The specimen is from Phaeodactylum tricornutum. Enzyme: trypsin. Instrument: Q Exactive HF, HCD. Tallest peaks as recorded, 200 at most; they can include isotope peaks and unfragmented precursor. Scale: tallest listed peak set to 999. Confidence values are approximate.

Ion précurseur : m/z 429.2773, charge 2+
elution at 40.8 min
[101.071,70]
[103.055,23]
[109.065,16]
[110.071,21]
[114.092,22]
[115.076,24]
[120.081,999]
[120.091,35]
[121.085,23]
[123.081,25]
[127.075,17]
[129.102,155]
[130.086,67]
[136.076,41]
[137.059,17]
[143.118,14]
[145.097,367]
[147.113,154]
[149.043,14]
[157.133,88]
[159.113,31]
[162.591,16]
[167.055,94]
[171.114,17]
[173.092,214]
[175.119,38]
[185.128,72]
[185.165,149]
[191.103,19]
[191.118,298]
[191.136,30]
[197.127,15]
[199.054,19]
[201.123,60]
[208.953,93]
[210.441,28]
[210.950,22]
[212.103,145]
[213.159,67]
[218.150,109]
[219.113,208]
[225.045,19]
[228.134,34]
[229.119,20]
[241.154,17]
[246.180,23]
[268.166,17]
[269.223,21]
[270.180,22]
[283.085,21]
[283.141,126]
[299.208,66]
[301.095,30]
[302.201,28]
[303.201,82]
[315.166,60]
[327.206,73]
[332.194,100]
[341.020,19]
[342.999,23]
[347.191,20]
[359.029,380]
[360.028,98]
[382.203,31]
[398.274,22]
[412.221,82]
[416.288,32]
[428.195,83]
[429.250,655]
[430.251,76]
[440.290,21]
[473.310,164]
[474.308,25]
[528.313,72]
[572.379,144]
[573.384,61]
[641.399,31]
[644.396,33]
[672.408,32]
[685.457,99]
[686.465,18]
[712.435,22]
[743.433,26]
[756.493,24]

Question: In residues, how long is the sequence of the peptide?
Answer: A total of 9 residues.

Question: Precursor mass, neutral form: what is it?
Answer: With 1.00728 as the proton mass, (m/z − 1.00728) × 2 = 856.540 Da.

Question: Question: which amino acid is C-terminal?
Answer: That is lysine (K).

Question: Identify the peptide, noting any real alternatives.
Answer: TALVGLGVK
Probability correct: 99%

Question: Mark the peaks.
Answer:
129.10 y1-H2O
130.09 y1-NH3
145.10 a2
147.11 y1
173.09 b2
228.13 int(GLG)
246.18 y2
268.17 b3-H2O
270.18 int(LVG)
303.20 y3
398.27 y4-H2O
416.29 y4
473.31 y5
474.31 y5 M+1
572.38 y6
573.38 y6 M+1
685.46 y7
686.47 y7 M+1
756.49 y8

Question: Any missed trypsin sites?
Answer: No missed cleavages.

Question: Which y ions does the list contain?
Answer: y1, y2, y3, y4, y5, y6, y7 and y8.